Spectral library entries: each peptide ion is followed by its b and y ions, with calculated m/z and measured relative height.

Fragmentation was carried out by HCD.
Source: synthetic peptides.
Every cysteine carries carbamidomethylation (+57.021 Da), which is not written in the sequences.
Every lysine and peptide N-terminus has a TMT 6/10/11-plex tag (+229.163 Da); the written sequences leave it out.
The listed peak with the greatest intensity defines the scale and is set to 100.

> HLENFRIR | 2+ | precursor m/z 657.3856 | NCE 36
175.12, 100 = y1
288.20, 15 = y2
362.20, 11 = b4++
367.23, 73 = b1
435.74, 6 = b5++
444.30, 7 = y3
480.31, 24 = b2
513.79, 33 = b6++
570.33, 16 = b7++
591.37, 8 = y4
609.36, 39 = b3
705.42, 27 = y5
723.40, 27 = b4
834.46, 24 = y6
870.47, 15 = b5
947.54, 42 = y7
1026.57, 13 = b6

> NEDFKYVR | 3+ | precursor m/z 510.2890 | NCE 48
175.12, 100 = y1
274.19, 10 = y2
344.21, 22 = b1
397.76, 2 = y4++
437.25, 9 = y3
471.29, 12 = y5++
473.26, 17 = b2
528.81, 2 = y6++
546.81, 18 = b5++
588.28, 49 = b3
628.34, 2 = b6++
677.87, 3 = b7++
735.35, 8 = b4

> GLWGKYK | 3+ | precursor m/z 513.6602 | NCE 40
287.19, 65 = b1
376.28, 100 = y1
400.28, 79 = b2
477.31, 35 = y4++
500.82, 19 = b5++
539.34, 63 = y2
570.35, 57 = y5++
582.35, 14 = b6++
586.36, 37 = b3
626.89, 23 = y6++
643.38, 24 = b4
953.62, 21 = y4
1139.70, 9 = y5

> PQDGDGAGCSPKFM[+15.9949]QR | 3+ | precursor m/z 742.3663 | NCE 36
175.12, 10 = y1
303.18, 1 = y2
455.28, 2 = b2
526.30, 1 = y6++
570.31, 17 = b3
742.36, 100 = b5
799.38, 5 = b6
814.91, 4 = b12++
828.40, 5 = y13++
870.42, 2 = b7
888.44, 2 = b13++
927.44, 4 = b8
1025.99, 2 = b15++
1087.47, 1 = b9
1174.50, 2 = b10

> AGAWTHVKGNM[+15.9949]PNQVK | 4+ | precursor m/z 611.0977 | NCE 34
238.18, 1 = y2++
301.21, 3 = b1
302.21, 2 = y3++
358.23, 2 = b2
359.23, 2 = y4++
376.28, 100 = y1
407.75, 31 = y5++
427.23, 49 = b6++
429.27, 11 = b3
437.26, 29 = b8+++
456.27, 10 = b9+++
475.34, 64 = y2
476.76, 17 = b7++
481.27, 3 = y6++
494.29, 84 = b10+++
538.29, 2 = y7++
543.30, 98 = b11+++
575.65, 5 = b12+++
576.00, 9 = y11+++
603.40, 29 = y3
613.66, 29 = b13+++
615.35, 12 = b4
655.39, 11 = b8++
656.35, 17 = b14+++
683.90, 3 = b9++
689.37, 3 = b15+++
716.39, 20 = b5
717.45, 11 = y4
740.92, 21 = b10++
745.43, 8 = y9++
794.97, 5 = y10++
814.50, 24 = y5
853.45, 2 = b6
863.50, 1 = y11++
919.99, 2 = b13++
952.52, 1 = b7

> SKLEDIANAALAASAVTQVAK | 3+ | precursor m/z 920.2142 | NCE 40
317.20, 2 = b1
337.73, 1 = b2++
376.28, 31 = y1
394.28, 2 = b3++
447.31, 37 = y2
458.80, 6 = b4++
516.31, 77 = b5++
516.82, 23 = y8++
546.38, 21 = y3
572.85, 22 = b6++
608.37, 40 = b7++
665.39, 100 = b8++
674.44, 15 = y4
700.91, 91 = b9++
736.43, 85 = b10++
775.49, 29 = y5
787.54, 2 = b3
792.97, 21 = b11++
828.49, 12 = b12++
864.01, 3 = b13++
864.51, 1 = y16++
874.56, 11 = y6
916.59, 2 = b4
945.59, 7 = y7
1031.61, 18 = b5
1032.63, 12 = y8
1103.66, 7 = y9
1144.70, 5 = b6
1174.70, 7 = y10
1215.73, 6 = b7
1287.78, 2 = y11
1329.78, 6 = b8
1400.81, 3 = b9
1471.85, 3 = b10

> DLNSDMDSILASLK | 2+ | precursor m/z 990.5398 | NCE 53
345.20, 100 = b1
376.28, 15 = y1
458.28, 14 = b2
489.36, 3 = y2
572.32, 11 = b3
576.39, 3 = y3
647.43, 1 = y4
659.36, 4 = b4
774.38, 17 = b5
905.42, 2 = b6
1020.45, 9 = b7
1107.48, 2 = b8

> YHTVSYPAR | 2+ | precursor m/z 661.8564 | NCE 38
175.12, 100 = y1
343.21, 13 = y3
393.23, 71 = b1
530.29, 23 = b2
593.30, 15 = y5
631.34, 19 = b3
692.37, 15 = y6
730.41, 29 = b4
793.42, 51 = y7
817.44, 33 = b5
930.48, 71 = y8

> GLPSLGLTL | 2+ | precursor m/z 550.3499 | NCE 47
132.10, 16 = y1
233.15, 26 = y2
287.19, 46 = b1
400.28, 100 = b2
497.33, 6 = b3
584.36, 76 = b4
697.44, 22 = b5
754.47, 45 = b6
867.55, 1 = b7